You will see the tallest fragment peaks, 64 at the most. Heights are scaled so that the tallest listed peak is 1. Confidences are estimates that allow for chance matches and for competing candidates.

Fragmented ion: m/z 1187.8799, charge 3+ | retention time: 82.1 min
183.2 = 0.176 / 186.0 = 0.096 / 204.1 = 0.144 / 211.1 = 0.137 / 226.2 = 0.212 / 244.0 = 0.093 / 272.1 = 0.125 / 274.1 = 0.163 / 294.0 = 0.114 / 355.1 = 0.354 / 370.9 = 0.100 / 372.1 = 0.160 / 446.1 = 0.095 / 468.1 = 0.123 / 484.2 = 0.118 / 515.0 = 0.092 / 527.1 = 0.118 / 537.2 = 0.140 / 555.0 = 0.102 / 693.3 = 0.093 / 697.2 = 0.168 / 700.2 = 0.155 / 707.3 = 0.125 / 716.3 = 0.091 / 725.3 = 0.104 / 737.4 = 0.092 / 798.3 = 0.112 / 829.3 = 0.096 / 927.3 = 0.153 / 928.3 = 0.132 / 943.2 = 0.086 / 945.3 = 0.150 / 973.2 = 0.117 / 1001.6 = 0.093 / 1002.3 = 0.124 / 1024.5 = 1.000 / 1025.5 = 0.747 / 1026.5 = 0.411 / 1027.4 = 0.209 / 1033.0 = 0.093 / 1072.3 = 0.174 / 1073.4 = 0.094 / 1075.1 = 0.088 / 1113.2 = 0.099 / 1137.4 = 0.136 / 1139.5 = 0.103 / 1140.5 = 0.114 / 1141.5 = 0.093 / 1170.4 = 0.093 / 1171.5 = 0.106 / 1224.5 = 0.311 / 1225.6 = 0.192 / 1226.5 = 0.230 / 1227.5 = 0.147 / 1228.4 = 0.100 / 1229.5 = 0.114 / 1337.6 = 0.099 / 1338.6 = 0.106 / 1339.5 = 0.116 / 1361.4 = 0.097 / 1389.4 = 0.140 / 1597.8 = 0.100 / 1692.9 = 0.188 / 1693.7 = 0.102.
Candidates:
1) (+27.99)-HQC(+57.02)TC(+57.02)IDGAVGC(+57.02)IPLC(+57.02)PQELSLPNLGC(+57.02)PNPR (prob. 35%)
2) another sequence or form (prob. 65%)
Neutral mass: 3560.618 Da
Ion assignments:
183.2 = 0.176 "?" / 186.0 = 0.096 "?" / 204.1 = 0.144 "?" / 211.1 = 0.137 "?" / 226.2 = 0.212 "?" / 244.0 = 0.093 "?" / 272.1 = 0.125 "y2+" / 274.1 = 0.163 "?" / 294.0 = 0.114 "b2+" / 355.1 = 0.354 "?" / 370.9 = 0.100 "?" / 372.1 = 0.160 "?" / 446.1 = 0.095 "?" / 468.1 = 0.123 "?" / 484.2 = 0.118 "?" / 515.0 = 0.092 "?" / 527.1 = 0.118 "a4+ or b9-H2O++" / 537.2 = 0.140 "b4-H2O+" / 555.0 = 0.102 "b4+" / 693.3 = 0.093 "?" / 697.2 = 0.168 "b5-H2O+" / 700.2 = 0.155 "y6+" / 707.3 = 0.125 "?" / 716.3 = 0.091 "?" / 725.3 = 0.104 "?" / 737.4 = 0.092 "?" / 798.3 = 0.112 "?" / 829.3 = 0.096 "?" / 927.3 = 0.153 "y8+" / 928.3 = 0.132 "?" / 943.2 = 0.086 "b7+" / 945.3 = 0.150 "?" / 973.2 = 0.117 "?" / 1001.6 = 0.093 "?" / 1002.3 = 0.124 "?" / 1024.5 = 1.000 "y9+" / 1025.5 = 0.747 "y9+ isotope" / 1026.5 = 0.411 "?" / 1027.4 = 0.209 "?" / 1033.0 = 0.093 "?" / 1072.3 = 0.174 "?" / 1073.4 = 0.094 "?" / 1075.1 = 0.088 "?" / 1113.2 = 0.099 "b19++" / 1137.4 = 0.136 "y10+" / 1139.5 = 0.103 "?" / 1140.5 = 0.114 "?" / 1141.5 = 0.093 "?" / 1170.4 = 0.093 "b10+" / 1171.5 = 0.106 "?" / 1224.5 = 0.311 "y11+" / 1225.6 = 0.192 "y11+ isotope" / 1226.5 = 0.230 "?" / 1227.5 = 0.147 "?" / 1228.4 = 0.100 "?" / 1229.5 = 0.114 "?" / 1337.6 = 0.099 "y12+" / 1338.6 = 0.106 "?" / 1339.5 = 0.116 "?" / 1361.4 = 0.097 "?" / 1389.4 = 0.140 "?" / 1597.8 = 0.100 "b14+" / 1692.9 = 0.188 "?" / 1693.7 = 0.102 "?".

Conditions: The proteins had been digested by trypsin. The fragments were produced by HCD. Expect fragment mass errors of up to 0.5 m/z.